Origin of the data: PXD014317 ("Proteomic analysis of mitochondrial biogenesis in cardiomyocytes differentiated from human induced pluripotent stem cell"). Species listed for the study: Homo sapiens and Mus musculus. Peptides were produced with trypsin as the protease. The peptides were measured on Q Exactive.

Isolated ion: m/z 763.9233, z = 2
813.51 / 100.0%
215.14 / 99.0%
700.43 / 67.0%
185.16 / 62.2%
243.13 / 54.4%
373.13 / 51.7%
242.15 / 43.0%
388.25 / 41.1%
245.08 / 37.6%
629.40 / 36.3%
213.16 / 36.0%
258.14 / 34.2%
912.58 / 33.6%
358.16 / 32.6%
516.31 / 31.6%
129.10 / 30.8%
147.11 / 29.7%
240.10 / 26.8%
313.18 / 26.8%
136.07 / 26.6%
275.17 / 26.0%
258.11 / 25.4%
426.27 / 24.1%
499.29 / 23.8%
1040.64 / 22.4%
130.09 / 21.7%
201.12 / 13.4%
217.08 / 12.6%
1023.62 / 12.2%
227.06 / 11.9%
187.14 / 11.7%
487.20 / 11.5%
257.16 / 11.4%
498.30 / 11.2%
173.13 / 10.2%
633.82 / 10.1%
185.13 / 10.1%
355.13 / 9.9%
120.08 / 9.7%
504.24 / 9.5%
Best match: IEDEQVLALQLQK
Probability correct: 0.99
Modified residues: none | Formula: C67H115N17O23 | Monoisotopic mass: 1525.8352 Da | Precursor mass error: -2.0 ppm | Intensity explained: 92% | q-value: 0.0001 | Source protein: Myosin-6 (MYH6, P13533) | Organism: Homo sapiens | Measured neutral mass: 1525.832 Da | Order taken from the database: I1-E2
Fragment ions: y_1 = 147.11, y_2 = 275.17, y_3 = 388.25, y_4 = 516.31, y_5 = 629.40, y_6 = 700.43, y_7 = 813.51, y_8 = 912.58, y_9 = 1040.64, b_2 = 243.13, b_3 = 358.16, b_4 = 487.20, y_1-H2O = 129.10, y_1-NH3 = 130.09, y_2-H2O = 257.16, y_2-NH3 = 258.14, y_4-H2O = 498.30, y_4-NH3 = 499.29, y_9-NH3 = 1023.62, a_2 = 215.14, int(LA) = 185.13, int(VL-CO) = 185.16, int(VL) = 213.16, int(ED-CO) = 217.08, int(ED-H2O) = 227.06, int(EQ-H2O) = 240.10, int(LQ) = 242.15, int(ED) = 245.08, int(EQ) = 258.11, int(ALQ) = 313.18, int(DEQ-H2O) = 355.13, int(DEQ) = 373.13, int(LALQ) = 426.27